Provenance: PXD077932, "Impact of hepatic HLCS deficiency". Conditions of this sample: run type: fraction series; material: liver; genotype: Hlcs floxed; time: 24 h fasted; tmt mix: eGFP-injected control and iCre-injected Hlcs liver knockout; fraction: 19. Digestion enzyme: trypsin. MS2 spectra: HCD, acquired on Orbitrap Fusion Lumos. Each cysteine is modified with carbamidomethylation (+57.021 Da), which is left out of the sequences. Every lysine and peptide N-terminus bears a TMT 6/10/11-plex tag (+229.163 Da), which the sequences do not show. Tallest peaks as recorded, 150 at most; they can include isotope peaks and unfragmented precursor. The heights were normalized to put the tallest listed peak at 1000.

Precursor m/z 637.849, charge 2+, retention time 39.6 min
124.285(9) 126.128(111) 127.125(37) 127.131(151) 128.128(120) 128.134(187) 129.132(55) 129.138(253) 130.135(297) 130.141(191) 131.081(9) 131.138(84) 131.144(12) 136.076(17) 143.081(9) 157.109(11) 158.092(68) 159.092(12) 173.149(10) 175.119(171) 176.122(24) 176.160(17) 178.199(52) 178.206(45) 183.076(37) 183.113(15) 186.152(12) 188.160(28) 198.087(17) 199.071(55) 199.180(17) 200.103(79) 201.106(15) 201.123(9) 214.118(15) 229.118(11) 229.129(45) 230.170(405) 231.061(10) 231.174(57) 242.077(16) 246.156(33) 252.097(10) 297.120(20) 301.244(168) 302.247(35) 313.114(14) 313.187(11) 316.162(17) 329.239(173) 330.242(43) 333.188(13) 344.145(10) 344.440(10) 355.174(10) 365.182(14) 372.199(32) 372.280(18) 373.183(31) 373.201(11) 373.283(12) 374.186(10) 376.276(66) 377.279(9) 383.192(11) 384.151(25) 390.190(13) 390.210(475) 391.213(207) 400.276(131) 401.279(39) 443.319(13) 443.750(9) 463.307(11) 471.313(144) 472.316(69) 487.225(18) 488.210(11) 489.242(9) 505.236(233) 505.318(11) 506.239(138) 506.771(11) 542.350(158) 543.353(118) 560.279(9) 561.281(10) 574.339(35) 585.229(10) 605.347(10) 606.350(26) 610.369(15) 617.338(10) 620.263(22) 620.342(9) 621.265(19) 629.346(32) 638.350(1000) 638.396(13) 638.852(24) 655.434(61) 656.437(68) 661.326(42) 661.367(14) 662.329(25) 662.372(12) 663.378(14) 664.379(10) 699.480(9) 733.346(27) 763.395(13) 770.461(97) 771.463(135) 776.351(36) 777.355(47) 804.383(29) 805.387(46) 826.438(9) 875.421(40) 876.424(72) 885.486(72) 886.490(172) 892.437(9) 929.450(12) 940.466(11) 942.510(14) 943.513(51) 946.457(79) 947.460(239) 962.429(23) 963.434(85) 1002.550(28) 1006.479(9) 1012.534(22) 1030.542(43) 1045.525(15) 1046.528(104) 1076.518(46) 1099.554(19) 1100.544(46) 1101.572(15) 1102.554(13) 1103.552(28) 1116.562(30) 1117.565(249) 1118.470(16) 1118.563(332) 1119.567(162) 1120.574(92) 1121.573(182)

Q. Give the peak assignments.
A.
- 390.210: y4
- 230.170: intact tag
- 130.135: reporter
- 129.138: reporter
- 505.236: y5
- 391.213: y4 isotope
- 130.141: reporter
- 128.134: reporter
- 329.239: b1
- 175.119: y1
- 301.244: a1
- 542.350: b4
- 127.131: reporter
- 471.313: b3
- 506.239: y5 isotope
- 400.276: b2
- 128.128: reporter
- 543.353: b4 isotope
- 126.128: reporter
- 770.461: b6
- 131.138: reporter
- 946.457: y10
- 885.486: b7
- 472.316: b3 isotope
- 158.092: y1-NH3
- 655.434: b5
- 231.174: intact tag isotope
- 129.132: reporter
- 229.129: y2-NH3
- 330.242: b1 isotope
- 875.421: y9
- 401.279: b2 isotope
- 127.125: reporter
- 302.247: a1 isotope
- 246.156: y2
- 372.199: y4-H2O
- 373.183: y4-NH3
- 804.383: y8
- 733.346: y7
- 176.122: y1 isotope
- 620.263: y6
- 372.280: a2
- 487.225: y5-H2O
- 316.162: y3-NH3
- 214.118: internal AAA
- 942.510: b8
- 443.319: a3
- 333.188: y3
- 131.144: reporter
- 488.210: y5-NH3
- 373.201: y4-H2O isotope
- 229.118: internal LD
- 157.109: y1-H2O
- 344.145: internal LDD
- 374.186: y4-NH3 isotope
- 231.061: internal DD
- 143.081: internal AA
- 201.123: internal LD-CO

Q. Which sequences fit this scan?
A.
1. VAAALDDGSAR (0.99)

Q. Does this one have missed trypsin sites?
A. No.

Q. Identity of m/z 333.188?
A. m/z 333.188, ion y3, the last 3 residues (SAR), charge 1+.

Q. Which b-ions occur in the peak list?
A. b1, b2, b3, b4, b5, b6, b7 and b8.

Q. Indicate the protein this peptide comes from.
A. Thymidine phosphorylase (Tymp, Q99N42), residues 316 to 326.